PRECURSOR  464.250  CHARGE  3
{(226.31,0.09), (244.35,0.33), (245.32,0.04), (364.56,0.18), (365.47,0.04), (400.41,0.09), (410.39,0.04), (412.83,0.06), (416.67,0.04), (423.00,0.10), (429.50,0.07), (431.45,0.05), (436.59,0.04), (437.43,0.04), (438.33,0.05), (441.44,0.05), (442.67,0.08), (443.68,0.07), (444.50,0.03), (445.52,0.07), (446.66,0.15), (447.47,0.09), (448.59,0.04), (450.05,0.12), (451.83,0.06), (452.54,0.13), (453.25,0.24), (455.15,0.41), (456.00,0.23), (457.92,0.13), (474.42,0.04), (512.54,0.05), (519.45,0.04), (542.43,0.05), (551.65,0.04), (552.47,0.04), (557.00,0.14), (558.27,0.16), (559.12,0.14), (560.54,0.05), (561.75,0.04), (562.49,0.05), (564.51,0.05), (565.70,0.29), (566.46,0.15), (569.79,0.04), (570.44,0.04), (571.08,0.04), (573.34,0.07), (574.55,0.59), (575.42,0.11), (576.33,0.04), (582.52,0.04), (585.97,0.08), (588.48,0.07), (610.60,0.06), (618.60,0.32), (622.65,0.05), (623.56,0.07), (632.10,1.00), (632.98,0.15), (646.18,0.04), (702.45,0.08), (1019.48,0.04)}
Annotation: 244.35 = y2 | 558.27 = y10^2 or b5-18 | 565.70 = b10-18^2 or b10-17^2 | 574.55 = b10^2 | 588.48 = y5 | 632.10 = y11^2 | 702.45 = y6
Match: KFADNINKSEPK, probability 99%
Modified residues: none
Elemental formula: C61H99N17O20
Backbone bonds with an ion: 4 of 11
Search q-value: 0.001
Observed mass: 1389.728 Da
Order taken from the database: F2-I6, K8-E10, P11-K12

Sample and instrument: Sample: Magallana gigas. The sample: material: gill mitochondria; extract: phosphoprotein-enriched mitochondrial proteins. Digest: trypsin. Fragments were measured at unit resolution, so match them within 0.5 m/z.